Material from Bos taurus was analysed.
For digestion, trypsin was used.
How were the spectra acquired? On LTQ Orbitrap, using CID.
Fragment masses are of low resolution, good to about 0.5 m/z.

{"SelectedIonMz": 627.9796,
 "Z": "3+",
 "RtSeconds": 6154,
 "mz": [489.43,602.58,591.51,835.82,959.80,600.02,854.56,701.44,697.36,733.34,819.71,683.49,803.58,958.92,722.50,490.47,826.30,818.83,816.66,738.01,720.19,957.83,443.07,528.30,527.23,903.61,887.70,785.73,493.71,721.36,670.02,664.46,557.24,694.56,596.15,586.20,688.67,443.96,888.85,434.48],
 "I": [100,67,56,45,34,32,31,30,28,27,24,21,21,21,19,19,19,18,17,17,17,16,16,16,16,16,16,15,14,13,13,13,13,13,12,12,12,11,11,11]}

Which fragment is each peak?
489.43 = y3 +WQR; 602.58 = y4 +I; 701.44 = y5 +V; 816.66 = y6 +D; 903.61 = y7 +S; 803.58 = y13^2+; 854.56 = b14^2+; 688.67 = b12-18^2+; 591.51 = b5 or b10^2+

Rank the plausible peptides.
YLKDAVEC[Carbamidomethyl]SDVIWQR
Assignment confidence: very strong
Runners-up: none found

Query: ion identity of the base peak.
Peak at m/z 489.43, assigned y3: the last 3 residues (WQR), charge 1+.

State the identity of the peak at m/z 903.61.
At m/z 903.61: y7, corresponding to the last 7 residues (SDVIWQR), charge 1+.

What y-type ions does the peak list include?
y3, y4, y5, y6, y7 and y13.

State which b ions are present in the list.
b14.